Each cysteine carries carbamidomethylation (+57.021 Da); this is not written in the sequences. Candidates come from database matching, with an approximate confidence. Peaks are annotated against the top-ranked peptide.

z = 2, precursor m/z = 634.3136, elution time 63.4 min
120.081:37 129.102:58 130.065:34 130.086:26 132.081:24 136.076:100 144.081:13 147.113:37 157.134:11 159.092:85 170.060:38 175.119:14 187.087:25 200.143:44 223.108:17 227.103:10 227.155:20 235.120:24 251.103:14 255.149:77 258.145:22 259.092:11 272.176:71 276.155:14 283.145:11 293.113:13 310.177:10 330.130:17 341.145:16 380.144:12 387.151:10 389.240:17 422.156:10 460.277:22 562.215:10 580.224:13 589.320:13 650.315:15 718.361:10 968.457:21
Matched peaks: 147.113 y1 +K, 276.155 y2 +E, 389.240 y3 +L, 460.277 y4 +A, 589.320 y5 +E, 718.361 y6 +E, 968.457 y8 +SY, 129.102 y1-H2O, 130.086 y1-NH3, 258.145 y2-H2O, 272.176 a2, 223.108 internal SY-CO, 251.103 internal SY, 259.092 internal EE, 293.113 internal YE, 330.130 internal EEA, 380.144 internal SYE, 422.156 internal YEE, 136.076 imm. Y, 159.092 imm. W
Sequences that fit:
1. WLSYEEALEK (prob. 0.99)
Formula: C59H86N12O19; Error: -0.5 ppm; Matched intensity: 56%; Bond coverage: 7 of 9; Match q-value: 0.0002; Protein match: Phosphoribulokinase/uridine kinase family protein (TDE_2289, Q73KC9); Protein positions: 138-147; Neutral mass: 1266.613 Da; Order taken from the database: W1-L2, S3-Y4

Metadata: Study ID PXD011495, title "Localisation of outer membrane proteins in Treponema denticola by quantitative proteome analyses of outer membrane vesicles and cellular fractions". Sample: Treponema denticola ATCC 35405. Recorded for this sample: strain: ATCC 35405. Protease: trypsin. Data were collected on Q Exactive.